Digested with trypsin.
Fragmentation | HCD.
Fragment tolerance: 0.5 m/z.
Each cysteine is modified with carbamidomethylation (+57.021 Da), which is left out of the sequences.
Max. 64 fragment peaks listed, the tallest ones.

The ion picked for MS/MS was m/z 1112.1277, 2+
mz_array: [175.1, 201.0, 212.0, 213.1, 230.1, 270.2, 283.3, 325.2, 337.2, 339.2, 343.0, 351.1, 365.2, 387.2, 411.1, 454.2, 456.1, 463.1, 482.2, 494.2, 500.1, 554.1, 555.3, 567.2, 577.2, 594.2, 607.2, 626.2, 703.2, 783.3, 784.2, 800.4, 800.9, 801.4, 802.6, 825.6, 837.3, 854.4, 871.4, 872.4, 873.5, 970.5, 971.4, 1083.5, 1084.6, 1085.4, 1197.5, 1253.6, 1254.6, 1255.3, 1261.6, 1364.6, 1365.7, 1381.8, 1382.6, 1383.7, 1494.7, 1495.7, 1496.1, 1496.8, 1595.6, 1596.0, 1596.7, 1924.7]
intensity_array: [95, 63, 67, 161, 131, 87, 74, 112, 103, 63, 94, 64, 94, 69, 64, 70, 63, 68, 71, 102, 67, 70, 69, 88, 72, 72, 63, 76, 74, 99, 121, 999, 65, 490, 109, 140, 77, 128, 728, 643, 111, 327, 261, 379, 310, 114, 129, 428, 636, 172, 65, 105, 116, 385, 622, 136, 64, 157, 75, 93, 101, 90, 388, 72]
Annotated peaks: {"800.4": "y9", "871.4": "y10", "1253.6": "y14", "1381.8": "y15", "1083.5": "y12", "970.5": "y11", "1084.6": "y12 M+1", "213.1": "b2", "825.6": "b8-NH3", "854.4": "y10-NH3", "1364.6": "y15-NH3", "1595.6": "y17", "783.3": "y9-NH3", "175.1": "y1", "703.2": "y8", "482.2": "b5-H2O", "387.2": "b4", "1494.7": "y16"}
Suggested sequence: VLSSLQTIQGLLVAPGGAGSQAR (prob. 99%)
Chemical formula: C96H167N29O31 | Calculated monoisotopic mass: 2222.2383 Da | Precursor mass error: +1.2 ppm | Cleavages seen: 12 of 22 | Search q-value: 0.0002 | Measured neutral mass: 2222.241 Da